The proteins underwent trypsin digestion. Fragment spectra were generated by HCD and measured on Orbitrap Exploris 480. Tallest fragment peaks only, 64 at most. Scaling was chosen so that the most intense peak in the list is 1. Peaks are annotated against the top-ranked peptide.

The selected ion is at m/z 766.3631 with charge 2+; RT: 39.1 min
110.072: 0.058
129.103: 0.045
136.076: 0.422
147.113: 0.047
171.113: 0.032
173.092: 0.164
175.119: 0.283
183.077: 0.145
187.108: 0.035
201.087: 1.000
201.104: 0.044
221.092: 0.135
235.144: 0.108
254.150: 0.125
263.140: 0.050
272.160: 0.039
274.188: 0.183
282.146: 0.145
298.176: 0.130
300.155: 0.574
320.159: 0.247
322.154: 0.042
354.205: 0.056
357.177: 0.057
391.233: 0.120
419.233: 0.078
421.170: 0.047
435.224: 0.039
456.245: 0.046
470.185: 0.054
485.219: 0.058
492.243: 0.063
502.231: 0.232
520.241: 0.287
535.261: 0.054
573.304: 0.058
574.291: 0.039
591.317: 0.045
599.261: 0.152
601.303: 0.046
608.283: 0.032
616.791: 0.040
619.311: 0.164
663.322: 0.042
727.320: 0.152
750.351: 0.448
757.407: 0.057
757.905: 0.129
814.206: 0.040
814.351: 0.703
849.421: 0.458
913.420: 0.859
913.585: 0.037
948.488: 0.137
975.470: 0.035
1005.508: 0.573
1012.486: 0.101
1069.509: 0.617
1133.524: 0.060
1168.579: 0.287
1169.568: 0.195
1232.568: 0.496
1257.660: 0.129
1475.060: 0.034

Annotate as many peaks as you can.
- 175.119: y1+ +R
- 322.154: y2+ +M[+15.9949]
- 485.219: y3+ +Y
- 599.261: y4+ +N
- 727.320: y5+ +Q
- 814.351: y6+ +S
- 913.420: y7+ +V
- 1012.486: y8+ +V
- 1069.509: y9+ +G
- 535.261: y9++
- 1232.568: y10+ +Y
- 616.791: y10++
- 201.087: b2+ +EA
- 300.155: b3+ +V
- 520.241: b5+ +YG
- 619.311: b6+ +V
- 663.322: y5-CH4SO+
- 750.351: y6-CH4SO+
- 849.421: y7-CH4SO+
- 948.488: y8-CH4SO+
- 1005.508: y9-CH4SO+
- 1168.579: y10-CH4SO+
- 608.283: y10-NH3++
- 183.077: b2-H2O+
- 282.146: b3-H2O+
- 502.231: b5-H2O+
- 601.303: b6-H2O+
- 173.092: a2+
- 272.160: a3+
- 492.243: a5+
- 591.317: a6+
- 171.113: AV internal
- 187.108: VS internal
- 221.092: YG internal
- 235.144: VY-CO internal
- 263.140: VY internal
- 320.159: VYG internal
- 136.076: imm Y

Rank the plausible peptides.
EAVYGVVSQNYM[+15.9949]R
Confidence in the match: 0.99
Other contenders: none close